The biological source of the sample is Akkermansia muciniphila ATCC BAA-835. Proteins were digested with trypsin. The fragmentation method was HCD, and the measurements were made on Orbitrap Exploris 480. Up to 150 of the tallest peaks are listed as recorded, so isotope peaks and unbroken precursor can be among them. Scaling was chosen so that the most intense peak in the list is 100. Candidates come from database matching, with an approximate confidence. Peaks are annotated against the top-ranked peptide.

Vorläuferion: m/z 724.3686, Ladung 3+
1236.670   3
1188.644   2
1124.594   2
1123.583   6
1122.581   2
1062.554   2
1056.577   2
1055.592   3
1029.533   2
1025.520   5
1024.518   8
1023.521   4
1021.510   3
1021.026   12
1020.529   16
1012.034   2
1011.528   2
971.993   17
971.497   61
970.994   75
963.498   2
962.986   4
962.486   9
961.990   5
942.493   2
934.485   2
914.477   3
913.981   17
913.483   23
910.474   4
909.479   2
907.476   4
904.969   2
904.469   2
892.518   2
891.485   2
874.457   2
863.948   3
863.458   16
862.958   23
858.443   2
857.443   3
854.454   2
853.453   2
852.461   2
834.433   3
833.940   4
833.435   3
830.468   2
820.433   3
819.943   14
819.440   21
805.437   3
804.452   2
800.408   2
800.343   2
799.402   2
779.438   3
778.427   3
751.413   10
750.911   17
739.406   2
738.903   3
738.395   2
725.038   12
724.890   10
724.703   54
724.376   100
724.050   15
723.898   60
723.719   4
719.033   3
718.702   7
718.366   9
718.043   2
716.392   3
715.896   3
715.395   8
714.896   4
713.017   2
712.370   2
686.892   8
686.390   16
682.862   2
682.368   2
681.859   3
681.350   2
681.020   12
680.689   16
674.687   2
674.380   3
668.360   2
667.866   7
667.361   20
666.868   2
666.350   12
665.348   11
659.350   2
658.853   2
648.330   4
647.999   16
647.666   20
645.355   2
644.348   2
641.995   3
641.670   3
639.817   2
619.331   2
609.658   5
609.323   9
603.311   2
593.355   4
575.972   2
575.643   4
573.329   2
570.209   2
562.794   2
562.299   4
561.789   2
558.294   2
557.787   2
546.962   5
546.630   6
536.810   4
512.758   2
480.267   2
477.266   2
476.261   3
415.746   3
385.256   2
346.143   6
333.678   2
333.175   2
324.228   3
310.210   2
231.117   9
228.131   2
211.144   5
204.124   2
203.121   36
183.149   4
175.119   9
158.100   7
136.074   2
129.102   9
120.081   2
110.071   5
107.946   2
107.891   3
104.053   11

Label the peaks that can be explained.
175.119,y1
674.380,y6
415.746,y7(2+)
480.267,y8(2+)
536.810,y9(2+)
593.355,y10(2+)
686.390,y11(2+)
750.911,y12(2+)
819.440,y13(2+)
862.958,y14(2+)
913.483,y15(2+)
609.323,y15(3+)
970.994,y16(2+)
647.666,y16(3+)
1020.529,y17(2+)
680.689,y17(3+)
231.117,b2
346.143,b3
942.493,y8-NH3
1055.592,y9-NH3
904.469,y15-H2O(2+)
961.990,y16-H2O(2+)
962.486,y16-NH3(2+)
1011.528,y17-H2O(2+)
203.121,a2
718.366,p-H2O(3+)
104.053,immonium M
110.071,immonium H
204.124,a2 13C
609.658,y15(3+) 13C
647.999,y16(3+) 13C
648.330,y16(3+) 13C2
681.020,y17(3+) 13C
681.350,y17(3+) 13C2
686.892,y11(2+) 13C
718.702,p-H2O(3+) 13C
719.033,p-H2O(3+) 13C2
751.413,y12(2+) 13C
819.943,y13(2+) 13C
863.458,y14(2+) 13C
904.969,y15-H2O(2+) 13C
913.981,y15(2+) 13C
914.477,y15(2+) 13C2
962.986,y16-NH3(2+) 13C
971.497,y16(2+) 13C
971.993,y16(2+) 13C2
1012.034,y17-H2O(2+) 13C
1021.026,y17(2+) 13C

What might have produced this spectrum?
MVDTSHEWIIERTGIVER
ID confidence: almost certain, 99%